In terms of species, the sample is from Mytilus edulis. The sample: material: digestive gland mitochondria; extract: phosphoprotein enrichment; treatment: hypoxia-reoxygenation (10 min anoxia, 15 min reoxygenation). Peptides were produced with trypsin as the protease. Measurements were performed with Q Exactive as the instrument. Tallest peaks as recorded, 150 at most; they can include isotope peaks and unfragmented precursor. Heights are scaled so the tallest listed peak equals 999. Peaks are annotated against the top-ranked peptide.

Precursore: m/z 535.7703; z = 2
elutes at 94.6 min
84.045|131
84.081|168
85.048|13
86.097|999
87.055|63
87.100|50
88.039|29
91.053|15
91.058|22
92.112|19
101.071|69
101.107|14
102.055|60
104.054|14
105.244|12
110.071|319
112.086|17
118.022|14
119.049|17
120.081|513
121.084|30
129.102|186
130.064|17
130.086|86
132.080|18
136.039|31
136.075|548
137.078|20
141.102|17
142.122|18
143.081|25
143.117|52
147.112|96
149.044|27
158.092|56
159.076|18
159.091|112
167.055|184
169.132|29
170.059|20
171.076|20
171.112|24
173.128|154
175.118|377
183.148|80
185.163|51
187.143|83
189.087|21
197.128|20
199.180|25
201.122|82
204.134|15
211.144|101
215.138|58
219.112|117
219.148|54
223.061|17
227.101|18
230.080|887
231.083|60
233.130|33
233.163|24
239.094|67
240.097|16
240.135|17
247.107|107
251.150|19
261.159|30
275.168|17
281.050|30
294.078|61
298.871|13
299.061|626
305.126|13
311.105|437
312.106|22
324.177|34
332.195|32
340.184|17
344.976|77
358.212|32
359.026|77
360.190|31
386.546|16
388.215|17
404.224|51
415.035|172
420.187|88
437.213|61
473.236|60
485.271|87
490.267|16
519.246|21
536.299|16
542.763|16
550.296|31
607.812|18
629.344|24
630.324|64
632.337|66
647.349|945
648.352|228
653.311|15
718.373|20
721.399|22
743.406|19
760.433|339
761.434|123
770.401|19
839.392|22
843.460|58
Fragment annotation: imm L/I 86.10 | imm L/I iso1 87.10 | imm D 88.04 | imm M 104.05 | imm R-NH3 112.09 | imm F 120.08 | imm F iso1 121.08 | imm Y 136.08 | imm Y iso1 137.08 | y1-NH3 158.09 | y1 175.12 | int IP-CO 183.15 | int IP 211.14 | int IF-CO 233.16 | b2-CH4SO 247.11 | int IF 261.16 | b2 311.11 | b2 iso1 312.11 | y5^2 324.18 | int PIF 358.21 | b3-CH4SO 360.19 | y3-NH3 420.19 | y3 437.21 | int PIFD 473.24 | y4 550.30 | y5-H2O 629.34 | y5-NH3 630.32 | y5 647.35 | y5 iso1 648.35 | y6-NH3 743.41 | y6 760.43 | y6 iso1 761.43
Putative peptide: YM[Oxidation]IPIFDR (0.99)
Calculated monoisotopic mass: 1069.5267 Da
Error: -0.6 ppm
Protein: SLC5A6 (MEDL_16639, A0A8S3R4P8)
Location: 343-350
Protein's organism: Mytilus edulis
Measured neutral mass: 1069.526 Da
Residues whose order the peaks leave open: Y1-M2, F6-D7